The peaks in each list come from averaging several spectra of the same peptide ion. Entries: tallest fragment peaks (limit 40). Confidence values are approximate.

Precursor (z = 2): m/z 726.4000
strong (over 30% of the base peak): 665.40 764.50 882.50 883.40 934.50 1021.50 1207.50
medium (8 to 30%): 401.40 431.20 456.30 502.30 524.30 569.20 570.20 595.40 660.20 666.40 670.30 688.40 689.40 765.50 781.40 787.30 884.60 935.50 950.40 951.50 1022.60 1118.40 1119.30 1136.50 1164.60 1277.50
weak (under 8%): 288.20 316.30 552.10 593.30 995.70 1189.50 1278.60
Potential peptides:
  MLADSGIVYTLLR - 99%
Modifications: none
Share of listed intensity explained: 73%
Protein: Quinone oxidoreductase 2 (qorB, P39315)
Protein positions: 124-136
Order not shown by the fragments: M1-L2, G6-I7
Ion assignments:
316.30 → b3
401.40 → y3
431.20 → b4
502.30 → y4
569.20 → y10++
595.40 → y11-H2O++
665.40 → y5
666.40 → y5 M+1
670.30 → b7-H2O
688.40 → b7
689.40 → b7 M+1
764.50 → y6
765.50 → y6 M+1
787.30 → b8
934.50 → y8
935.50 → y8 M+1
950.40 → b9
951.50 → b9 M+1
1021.50 → y9
1022.60 → y9 M+1
1136.50 → y10
1164.60 → b11
1189.50 → y11-H2O
1207.50 → y11
1277.50 → b12
1278.60 → b12 M+1

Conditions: Material from Escherichia coli was analysed. For these spectra the fragmentation method was CID. Low-resolution MS/MS; allow 0.5 m/z on fragment masses.